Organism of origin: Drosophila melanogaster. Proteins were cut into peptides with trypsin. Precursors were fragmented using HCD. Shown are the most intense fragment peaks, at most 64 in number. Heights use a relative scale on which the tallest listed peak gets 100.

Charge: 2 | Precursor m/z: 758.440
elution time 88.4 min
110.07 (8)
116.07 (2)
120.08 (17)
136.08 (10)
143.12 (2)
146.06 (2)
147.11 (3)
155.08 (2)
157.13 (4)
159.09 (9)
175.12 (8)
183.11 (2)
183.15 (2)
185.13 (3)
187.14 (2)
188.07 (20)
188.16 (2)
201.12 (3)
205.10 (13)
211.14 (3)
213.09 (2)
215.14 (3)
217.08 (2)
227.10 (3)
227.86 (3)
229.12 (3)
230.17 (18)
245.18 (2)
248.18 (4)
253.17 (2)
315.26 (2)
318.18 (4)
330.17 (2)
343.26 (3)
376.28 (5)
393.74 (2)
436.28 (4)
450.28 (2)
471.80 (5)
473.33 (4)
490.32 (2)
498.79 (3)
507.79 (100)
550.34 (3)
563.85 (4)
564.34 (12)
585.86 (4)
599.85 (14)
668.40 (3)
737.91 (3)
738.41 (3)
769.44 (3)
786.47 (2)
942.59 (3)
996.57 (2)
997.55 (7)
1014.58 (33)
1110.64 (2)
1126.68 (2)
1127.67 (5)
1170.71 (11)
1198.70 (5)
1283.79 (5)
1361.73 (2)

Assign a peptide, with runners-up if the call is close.
* [TMT6plex]-ERGITIDIALW (high, 99%)

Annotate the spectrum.
- int. IA-CO, 157.13
- imm W, 159.09
- int. IA, 185.13
- int. IT-CO, 187.14
- int. ID-CO, 201.12
- y1, 205.10
- int. IT, 215.14
- int. ID, 229.12
- intact tag, 230.17
- y2, 318.18
- int. TID, 330.17
- b5²⁺, 393.74
- b6²⁺, 450.28
- b7-H2O²⁺, 498.79
- b7²⁺, 507.79
- b8²⁺, 564.34
- b9²⁺, 599.85
- b4-NH3, 668.40
- b5-NH3, 769.44
- b5, 786.47
- b7-H2O, 996.57
- b7-NH3, 997.55
- b7, 1014.58
- b8-NH3, 1110.64
- b8, 1127.67
- a9, 1170.71
- b9, 1198.70

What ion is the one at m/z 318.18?
The ion y2 accounts for m/z 318.18: the last 2 residues (LW), charge 1+.